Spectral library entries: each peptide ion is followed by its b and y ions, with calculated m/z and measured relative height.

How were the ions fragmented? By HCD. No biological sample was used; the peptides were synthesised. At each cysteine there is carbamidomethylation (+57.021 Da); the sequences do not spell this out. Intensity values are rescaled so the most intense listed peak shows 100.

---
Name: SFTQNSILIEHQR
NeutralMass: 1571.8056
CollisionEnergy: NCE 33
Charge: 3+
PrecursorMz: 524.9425
MZ: [795.447, 569.279, 682.363, 440.236, 235.108, 669.860, 1109.606, 555.307, 908.531, 995.563, 303.178, 398.227, 175.119, 341.685, 498.285, 619.336, 220.622, 336.155, 454.769]
y: [100, 85, 83, 51, 34, 32, 32, 24, 22, 20, 17, 17, 15, 10, 10, 10, 7, 5, 5]
assignment: ["y(6)", "y(4)", "y(5)", "y(3)", "b(2)", "y(11)++", "y(9)", "y(9)++", "y(7)", "y(8)", "y(2)", "y(6)++", "y(1)", "y(5)++", "y(8)++", "y(10)++", "y(3)++", "b(3)", "y(7)++"]

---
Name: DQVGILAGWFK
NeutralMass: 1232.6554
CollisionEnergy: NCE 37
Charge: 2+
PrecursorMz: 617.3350
MZ: [244.093, 294.181, 891.509, 537.282, 608.319, 721.403, 990.577, 480.261, 147.113, 343.161, 400.183, 834.487]
y: [100, 27, 27, 25, 23, 22, 12, 11, 8, 7, 7, 5]
assignment: ["b(2)", "y(2)", "y(8)", "y(4)", "y(5)", "y(6)", "y(9)", "y(3)", "y(1)", "b(3)", "b(4)", "y(7)"]

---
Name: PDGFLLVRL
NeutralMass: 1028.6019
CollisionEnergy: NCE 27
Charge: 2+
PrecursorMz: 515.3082
MZ: [932.556, 817.529, 613.440, 500.355, 213.087, 270.108, 387.271, 417.177, 760.508, 288.203, 449.761, 530.261, 643.345, 132.102, 742.413]
y: [100, 93, 64, 51, 40, 24, 20, 18, 14, 12, 11, 10, 7, 3, 1]
assignment: ["y(8)", "y(7)", "y(5)", "y(4)", "b(2)", "b(3)", "y(3)", "b(4)", "y(6)", "y(2)", "b(8)++", "b(5)", "b(6)", "y(1)", "b(7)"]

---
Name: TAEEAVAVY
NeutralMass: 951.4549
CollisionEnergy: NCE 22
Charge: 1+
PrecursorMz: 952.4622
MZ: [672.320, 771.388, 601.283, 502.214, 431.177, 302.135, 451.255, 522.292, 651.335]
y: [100, 78, 47, 24, 5, 3, 3, 1, 1]
assignment: ["b(7)", "b(8)", "b(6)", "b(5)", "b(4)", "b(3)", "y(4)", "y(5)", "y(6)"]

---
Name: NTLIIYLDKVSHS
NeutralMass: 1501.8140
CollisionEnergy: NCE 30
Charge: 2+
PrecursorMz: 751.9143
MZ: [329.182, 1061.563, 948.479, 216.098, 442.266, 1174.647, 785.415, 672.331, 243.109, 557.304, 330.141, 644.369, 555.350, 587.827, 1287.731, 429.209, 531.285, 1260.720, 694.893, 718.413, 1173.688, 474.743, 699.393]
y: [100, 79, 76, 73, 68, 45, 32, 23, 18, 17, 16, 16, 12, 10, 10, 9, 9, 6, 5, 5, 4, 3, 3]
assignment: ["b(3)", "y(9)", "y(8)", "b(2)", "b(4)", "y(10)", "y(7)", "y(6)", "y(2)", "y(5)", "y(3)", "y(11)++", "b(5)", "y(10)++", "y(11)", "y(4)", "y(9)++", "b(11)", "y(12)++", "b(6)", "b(10)", "y(8)++", "b(12)++"]

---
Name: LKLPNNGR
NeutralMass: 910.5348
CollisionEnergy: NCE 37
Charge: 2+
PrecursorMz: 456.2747
MZ: [557.279, 670.363, 242.186, 355.270, 279.143, 175.119, 460.226, 346.183, 798.458, 232.140, 399.733]
y: [100, 43, 17, 14, 9, 6, 6, 3, 3, 2, 1]
assignment: ["y(5)", "y(6)", "b(2)", "b(3)", "y(5)++", "y(1)", "y(4)", "y(3)", "y(7)", "y(2)", "y(7)++"]

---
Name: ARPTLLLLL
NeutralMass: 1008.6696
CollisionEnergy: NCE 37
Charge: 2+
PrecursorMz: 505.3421
MZ: [652.414, 765.498, 539.330, 245.186, 132.102, 878.582, 228.146, 326.711, 383.253, 426.246]
y: [100, 97, 32, 17, 12, 10, 7, 3, 2, 1]
assignment: ["b(6)", "b(7)", "b(5)", "y(2)", "y(1)", "b(8)", "b(2)", "b(6)++", "b(7)++", "b(4)"]

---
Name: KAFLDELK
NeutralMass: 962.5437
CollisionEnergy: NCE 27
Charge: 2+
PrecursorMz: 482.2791
MZ: [835.456, 764.419, 260.197, 147.113, 704.361, 617.350, 817.445, 389.239, 575.319, 504.266, 200.139, 460.292, 347.208, 382.713]
y: [100, 68, 43, 28, 26, 17, 15, 13, 12, 11, 9, 4, 3, 2]
assignment: ["y(7)", "y(6)", "y(2)", "y(1)", "b(6)", "y(5)", "b(7)", "y(3)", "b(5)", "y(4)", "b(2)", "b(4)", "b(3)", "y(6)++"]

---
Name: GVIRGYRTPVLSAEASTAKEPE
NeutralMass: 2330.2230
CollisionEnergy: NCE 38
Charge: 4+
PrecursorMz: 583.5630
MZ: [750.420, 245.113, 685.899, 650.380, 550.322, 606.864, 148.060, 573.288, 785.939, 502.251, 674.336, 452.262, 696.380, 829.455, 374.156, 761.368, 157.097, 401.738, 426.282, 879.979, 270.181, 337.671, 832.405, 915.497, 646.367]
y: [100, 64, 48, 42, 32, 24, 22, 14, 14, 12, 7, 5, 5, 5, 4, 4, 3, 3, 3, 3, 2, 2, 2, 2, 1]
assignment: ["b(14)++", "y(2)", "b(13)++", "b(12)++", "b(10)++", "b(11)++", "y(1)", "y(5)", "b(15)++", "y(4)", "y(6)", "b(8)++", "b(20)+++", "b(16)++", "y(3)", "y(7)", "b(2)", "b(7)++", "b(4)", "b(17)++", "b(3)", "y(6)++", "y(8)", "b(18)++", "b(6)"]

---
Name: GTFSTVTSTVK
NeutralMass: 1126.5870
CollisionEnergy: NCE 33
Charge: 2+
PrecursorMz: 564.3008
MZ: [822.457, 735.425, 535.309, 634.377, 969.525, 434.261, 159.076, 147.113, 347.229, 246.181, 393.177]
y: [100, 72, 55, 43, 33, 23, 20, 17, 13, 9, 3]
assignment: ["y(8)", "y(7)", "y(5)", "y(6)", "y(9)", "y(4)", "b(2)", "y(1)", "y(3)", "y(2)", "b(4)"]

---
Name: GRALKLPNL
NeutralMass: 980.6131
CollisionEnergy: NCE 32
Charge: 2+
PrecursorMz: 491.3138
MZ: [639.430, 343.198, 526.346, 132.102, 368.745, 246.145, 425.767, 398.251, 456.282, 214.130, 320.219]
y: [100, 81, 47, 19, 19, 17, 13, 11, 9, 8, 8]
assignment: ["b(6)", "y(3)", "b(5)", "y(1)", "b(7)++", "y(2)", "b(8)++", "b(4)", "y(4)", "b(2)", "b(6)++"]

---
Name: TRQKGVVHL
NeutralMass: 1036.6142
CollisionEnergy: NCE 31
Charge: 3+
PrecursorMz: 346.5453
MZ: [269.161, 453.767, 258.156, 368.229, 132.102, 524.319, 385.238, 386.215, 670.399, 335.703, 514.310, 769.468, 571.331, 286.169, 467.298, 390.740, 468.791, 234.152]
y: [100, 63, 41, 39, 35, 29, 25, 25, 20, 17, 16, 12, 11, 10, 8, 5, 5, 4]
assignment: ["y(2)", "b(8)++", "b(2)", "y(3)", "y(1)", "y(5)", "b(7)++", "b(3)", "b(6)", "b(6)++", "b(4)", "b(7)", "b(5)", "b(5)++", "y(4)", "y(7)++", "y(8)++", "y(4)++"]

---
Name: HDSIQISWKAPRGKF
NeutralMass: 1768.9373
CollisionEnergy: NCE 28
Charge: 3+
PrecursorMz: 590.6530
MZ: [675.394, 816.946, 166.086, 581.268, 759.433, 253.093, 604.357, 803.489, 781.384, 291.138, 583.801, 694.352, 989.568, 402.248, 453.209, 495.288, 538.804, 659.375, 1076.600, 391.196, 595.346, 802.936, 967.463]
y: [100, 93, 71, 71, 64, 57, 57, 50, 36, 29, 29, 29, 29, 21, 21, 21, 21, 21, 21, 14, 14, 14, 14]
assignment: ["y(6)", "y(14)++", "y(1)", "b(5)", "y(13)++", "b(2)", "y(5)", "y(7)", "b(7)", "b(5)++", "b(10)++", "b(6)", "y(8)", "y(7)++", "b(4)", "y(8)++", "y(9)++", "y(11)++", "y(9)", "b(7)++", "y(10)++", "b(14)++", "b(8)"]

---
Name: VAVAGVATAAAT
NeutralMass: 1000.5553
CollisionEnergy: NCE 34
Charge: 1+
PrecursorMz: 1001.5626
MZ: [398.240, 497.308, 171.113, 270.181, 341.218, 568.345, 669.393, 740.430, 811.467, 191.103]
y: [100, 25, 21, 21, 15, 12, 5, 4, 2, 1]
assignment: ["b(5)", "b(6)", "b(2)", "b(3)", "b(4)", "b(7)", "b(8)", "b(9)", "b(10)", "y(2)"]